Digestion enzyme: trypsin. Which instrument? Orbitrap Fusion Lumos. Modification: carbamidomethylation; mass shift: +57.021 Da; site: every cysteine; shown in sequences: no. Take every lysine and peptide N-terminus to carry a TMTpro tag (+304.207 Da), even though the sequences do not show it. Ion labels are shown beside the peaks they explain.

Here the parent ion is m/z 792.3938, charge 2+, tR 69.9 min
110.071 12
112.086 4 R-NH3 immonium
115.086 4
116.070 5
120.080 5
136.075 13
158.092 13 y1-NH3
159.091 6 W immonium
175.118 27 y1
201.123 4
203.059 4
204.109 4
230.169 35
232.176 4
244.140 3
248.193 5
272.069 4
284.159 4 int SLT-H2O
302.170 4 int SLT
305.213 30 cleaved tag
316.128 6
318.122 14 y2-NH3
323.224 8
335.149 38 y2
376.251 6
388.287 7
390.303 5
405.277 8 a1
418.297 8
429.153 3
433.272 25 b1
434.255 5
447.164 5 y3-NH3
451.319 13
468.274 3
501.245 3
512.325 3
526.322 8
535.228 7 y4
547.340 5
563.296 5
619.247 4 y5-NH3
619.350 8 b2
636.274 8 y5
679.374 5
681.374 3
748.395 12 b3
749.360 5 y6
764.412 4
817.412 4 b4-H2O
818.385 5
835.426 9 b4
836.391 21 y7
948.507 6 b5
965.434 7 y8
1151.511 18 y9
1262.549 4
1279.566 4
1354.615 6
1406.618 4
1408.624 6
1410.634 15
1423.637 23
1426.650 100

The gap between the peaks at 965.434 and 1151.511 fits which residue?
For a gap of 186.077, the match is tryptophan (W), with residue mass 186.079.

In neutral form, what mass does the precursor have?
The m/z less the proton mass (1.00728), all multiplied by 2, is 1582.773 Da.

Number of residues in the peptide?
Peptide length = 10 residues.

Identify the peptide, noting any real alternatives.
QWESLTAECR
Match probability: 99%
Runners-up: none close

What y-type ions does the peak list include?
y1, y2, y4, y5, y6, y7, y8 and y9.

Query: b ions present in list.
b1, b2, b3, b4 and b5.